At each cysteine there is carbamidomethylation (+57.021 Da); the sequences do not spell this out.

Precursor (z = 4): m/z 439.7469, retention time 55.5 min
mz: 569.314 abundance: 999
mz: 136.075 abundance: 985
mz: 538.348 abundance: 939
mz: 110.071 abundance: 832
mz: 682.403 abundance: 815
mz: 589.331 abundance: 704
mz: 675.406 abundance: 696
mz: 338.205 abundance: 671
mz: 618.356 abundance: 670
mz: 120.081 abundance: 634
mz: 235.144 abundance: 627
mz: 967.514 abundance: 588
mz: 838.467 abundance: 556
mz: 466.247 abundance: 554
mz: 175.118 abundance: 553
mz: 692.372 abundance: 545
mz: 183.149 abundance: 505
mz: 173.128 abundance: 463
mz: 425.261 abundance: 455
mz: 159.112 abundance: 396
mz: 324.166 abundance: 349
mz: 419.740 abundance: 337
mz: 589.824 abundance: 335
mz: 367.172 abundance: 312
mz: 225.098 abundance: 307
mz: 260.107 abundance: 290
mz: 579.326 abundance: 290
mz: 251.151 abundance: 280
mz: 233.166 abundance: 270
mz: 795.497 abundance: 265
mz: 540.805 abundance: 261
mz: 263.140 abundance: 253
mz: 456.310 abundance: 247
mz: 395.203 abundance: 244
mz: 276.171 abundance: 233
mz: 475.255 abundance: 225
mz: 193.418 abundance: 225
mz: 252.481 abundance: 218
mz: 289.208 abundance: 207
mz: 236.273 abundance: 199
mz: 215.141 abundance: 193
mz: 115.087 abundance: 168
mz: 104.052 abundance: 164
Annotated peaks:
175.118  y1+
425.261  y3+
538.348  y4+
675.406  y5+
338.205  y5++
838.467  y6+
419.740  y6++
967.514  y7+
540.805  y8++
589.331  y9++
367.172  b4+
466.247  b5+
579.326  b6+
475.255  y7-H2O++
115.087  a2+
225.098  internal-SH
251.151  internal-HL
324.166  internal-SHV
395.203  internal-ASHV
110.071  Imm-H
136.075  Imm-Y
Leading candidate: AASHVLPLEYHLHLR
Probability: 99%
Modified residues: none
Calculated mass: 1754.9580 Da
Precursor error: +0.3 ppm
Share of listed intensity explained: 54%
Bond coverage: 10 of 14
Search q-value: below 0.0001
Source protein: Phytanoyl-CoA dioxygenase (PhyH) superfamily protein (TGME49_313970, S8EXT4)
Position in protein: 306-320
Taxon: Toxoplasma gondii
Neutral mass: 1754.958 Da

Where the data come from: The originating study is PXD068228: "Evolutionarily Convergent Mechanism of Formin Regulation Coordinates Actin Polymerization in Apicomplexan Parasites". The sample was obtained from Toxoplasma gondii ME49. The sample: strain: ME49; extract: in-gel tryptic digest. The protein sample was treated with trypsin for digestion. Recorded on Orbitrap Eclipse.